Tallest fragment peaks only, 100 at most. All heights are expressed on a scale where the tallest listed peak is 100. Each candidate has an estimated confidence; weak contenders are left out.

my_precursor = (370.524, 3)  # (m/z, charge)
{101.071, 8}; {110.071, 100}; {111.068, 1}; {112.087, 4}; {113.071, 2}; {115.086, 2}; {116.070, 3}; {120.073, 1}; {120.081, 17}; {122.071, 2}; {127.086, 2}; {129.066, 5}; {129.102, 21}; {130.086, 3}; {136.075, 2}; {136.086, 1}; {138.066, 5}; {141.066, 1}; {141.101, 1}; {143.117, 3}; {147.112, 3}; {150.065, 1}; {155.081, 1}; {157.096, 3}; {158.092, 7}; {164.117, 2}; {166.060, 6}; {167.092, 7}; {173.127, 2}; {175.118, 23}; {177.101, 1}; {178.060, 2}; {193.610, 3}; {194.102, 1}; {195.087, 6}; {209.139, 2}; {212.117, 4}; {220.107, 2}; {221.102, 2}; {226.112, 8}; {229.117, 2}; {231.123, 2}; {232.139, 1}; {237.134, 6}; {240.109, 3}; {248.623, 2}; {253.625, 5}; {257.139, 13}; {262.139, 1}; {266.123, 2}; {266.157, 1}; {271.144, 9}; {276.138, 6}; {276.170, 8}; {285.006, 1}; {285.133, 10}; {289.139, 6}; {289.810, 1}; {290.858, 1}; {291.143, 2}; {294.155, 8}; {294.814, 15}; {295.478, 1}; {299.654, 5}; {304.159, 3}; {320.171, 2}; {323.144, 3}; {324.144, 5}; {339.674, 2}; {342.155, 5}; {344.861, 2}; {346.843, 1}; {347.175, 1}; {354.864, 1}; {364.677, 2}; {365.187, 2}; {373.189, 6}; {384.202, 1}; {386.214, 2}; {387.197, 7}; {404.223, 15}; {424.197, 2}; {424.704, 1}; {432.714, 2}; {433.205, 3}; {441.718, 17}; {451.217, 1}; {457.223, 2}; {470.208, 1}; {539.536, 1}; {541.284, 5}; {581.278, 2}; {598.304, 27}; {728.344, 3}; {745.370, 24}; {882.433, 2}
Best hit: AGVHFGHQTR
Probability correct: 0.99
Calculated monoisotopic mass: 1108.5526 Da; Explained intensity: 79%; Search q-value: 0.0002; Measured neutral mass: 1108.550 Da; Stretches of unproven order: none
Peak identities: y(1) at 175.12 | y(2) at 276.17 | y(3) at 404.22 | y(4) at 541.28 | y(4) 2+ at 271.14 | y(5) at 598.30 | y(5) 2+ at 299.65 | y(6) at 745.37 | y(6) 2+ at 373.19 | y(7) at 882.43 | y(7) 2+ at 441.72 | y(7) 3+ at 294.81 | y(9) 3+ at 346.84 | b(2) at 129.07 | b(4) at 365.19 | y(1)-NH3 at 158.09 | y(3)-H2O at 386.21 | y(3)-NH3 at 387.20 | y(3)-H2O 2+ at 193.61 | y(3)-NH3 2+ at 194.10 | y(4)-H2O 2+ at 262.14 | y(5)-NH3 at 581.28 | y(5)-NH3 2+ at 291.14 | y(6)-NH3 at 728.34 | y(6)-NH3 2+ at 364.68 | y(7)-H2O 2+ at 432.71 | y(7)-NH3 2+ at 433.21 | b(6)-H2O 2+ at 276.14 | a(2) at 101.07 | internal GV-CO at 129.10 | internal GV at 157.10 | internal GH-CO at 167.09 | internal GH at 195.09 | internal VH-CO at 209.14 | internal VH at 237.13 | internal HF-CO at 257.14 | internal HQ at 266.12 | internal HF at 285.13 | internal GVH at 294.16 | internal GHQ at 323.14 | internal HFG at 342.16 | internal VHF at 384.20 | imm(H) at 110.07 | imm(R-NH3) at 112.09 | imm(F) at 120.08 | y(9) 3+ iso1 at 347.18

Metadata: The proteins underwent trypsin digestion. Recorded with HCD fragmentation (instrument: Q Exactive HF).